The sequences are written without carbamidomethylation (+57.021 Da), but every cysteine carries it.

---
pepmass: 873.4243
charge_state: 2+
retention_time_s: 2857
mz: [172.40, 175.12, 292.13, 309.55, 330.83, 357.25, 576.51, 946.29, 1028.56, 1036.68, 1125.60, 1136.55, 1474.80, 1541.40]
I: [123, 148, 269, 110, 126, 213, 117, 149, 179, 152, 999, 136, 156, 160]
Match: YQEAEPGPLGSAVGSQR, probability 0.90
Mods: none; Molecular formula: C74H116N22O27; Monoisotopic mass: 1744.8380 Da; Intensity explained: 53%; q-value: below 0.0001; Species: Homo sapiens; Observed mass: 1744.834 Da; Residues whose order the peaks leave open: Y1-Q2, E3-E5, G7-Q16
Assigned peaks: 175.12 y(1) | 292.13 b(2) | 1028.56 y(11) | 1125.60 y(12)

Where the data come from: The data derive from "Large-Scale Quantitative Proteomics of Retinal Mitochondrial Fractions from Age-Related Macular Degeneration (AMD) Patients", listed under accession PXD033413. Taxonomy: Homo sapiens. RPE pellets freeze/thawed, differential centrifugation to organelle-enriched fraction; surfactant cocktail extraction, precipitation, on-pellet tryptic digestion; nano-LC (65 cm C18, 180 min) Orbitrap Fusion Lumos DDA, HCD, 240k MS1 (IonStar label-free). The sample: material: retinal pigment epithelium, organelle-enriched fraction; clinical group: early AMD (Minnesota Grading System stage 2). Enzyme: trypsin. Measurements were performed with Orbitrap Fusion Lumos as the instrument.